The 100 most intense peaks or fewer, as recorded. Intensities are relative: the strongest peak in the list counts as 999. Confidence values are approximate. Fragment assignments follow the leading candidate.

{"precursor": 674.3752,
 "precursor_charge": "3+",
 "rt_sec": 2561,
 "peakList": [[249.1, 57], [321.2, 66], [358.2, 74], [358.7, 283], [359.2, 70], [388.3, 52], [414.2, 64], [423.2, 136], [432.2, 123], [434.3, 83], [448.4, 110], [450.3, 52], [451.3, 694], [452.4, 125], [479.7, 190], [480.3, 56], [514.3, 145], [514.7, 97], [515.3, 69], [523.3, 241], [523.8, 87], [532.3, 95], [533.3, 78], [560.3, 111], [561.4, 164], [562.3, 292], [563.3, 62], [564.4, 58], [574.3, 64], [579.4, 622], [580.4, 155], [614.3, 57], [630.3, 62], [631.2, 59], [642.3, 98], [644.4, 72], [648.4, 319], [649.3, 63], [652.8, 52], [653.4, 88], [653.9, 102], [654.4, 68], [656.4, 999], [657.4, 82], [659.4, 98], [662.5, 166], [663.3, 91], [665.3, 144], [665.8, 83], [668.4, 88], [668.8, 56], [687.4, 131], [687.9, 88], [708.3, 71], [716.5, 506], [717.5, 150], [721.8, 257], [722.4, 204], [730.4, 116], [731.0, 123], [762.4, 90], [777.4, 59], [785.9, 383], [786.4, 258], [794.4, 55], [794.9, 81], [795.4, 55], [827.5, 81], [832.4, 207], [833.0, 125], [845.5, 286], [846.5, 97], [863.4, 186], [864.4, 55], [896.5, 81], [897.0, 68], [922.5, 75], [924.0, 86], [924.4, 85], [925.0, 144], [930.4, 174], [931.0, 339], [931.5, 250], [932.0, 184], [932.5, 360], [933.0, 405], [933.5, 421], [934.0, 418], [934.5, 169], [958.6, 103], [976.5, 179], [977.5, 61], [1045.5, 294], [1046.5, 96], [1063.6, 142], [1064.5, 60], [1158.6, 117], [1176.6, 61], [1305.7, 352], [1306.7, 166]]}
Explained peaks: {"451.3": "y1", "579.4": "y2", "716.5": "y3", "358.7": "y3^2+", "845.5": "y4", "958.6": "y5", "687.4": "y9^2+", "794.4": "y11^2+", "434.3": "b1", "648.4": "b3", "762.4": "b4", "863.4": "b5", "976.5": "b6", "1063.6": "b7", "532.3": "b7^2+", "1176.6": "b8", "1305.7": "b9", "653.4": "b9^2+", "721.8": "b10^2+", "785.9": "b11^2+", "561.4": "y2-H2O", "562.3": "y2-NH3", "827.5": "y4-H2O", "644.4": "b9-H2O^2+", "523.3": "y6^2+ or b7-H2O^2+", "1045.5": "y6 or b7-H2O", "1158.6": "y7 or b8-H2O", "668.4": "precursor-H2O^3+", "452.4": "y1 iso1", "563.3": "y2-NH3 iso1", "580.4": "y2 iso1", "649.3": "b3 iso1", "717.5": "y3 iso1", "864.4": "b5 iso1", "977.5": "b6 iso1", "1064.5": "b7 iso1", "1306.7": "b9 iso1"}
Best hit: (+304.21)-EVDNTLSLEHQK(+304.21)
Confidence: very high
Elemental formula: C75[13C]14H147N19[15N]4O29; Theoretical neutral mass: 2020.1086 Da; Intensity explained: 45%; Backbone bonds with an ion: 10 of 11; Protein: Condensin-2 complex subunit D3 (NCAPD3, P42695); Protein's organism: Homo sapiens; Precursor neutral mass: 2020.104 Da; Order not shown by the fragments: V2-D3

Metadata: Sample: Homo sapiens. Digestion protease: trypsin. For these spectra the fragmentation method was CID. Low-resolution MS/MS; allow 0.5 m/z on fragment masses.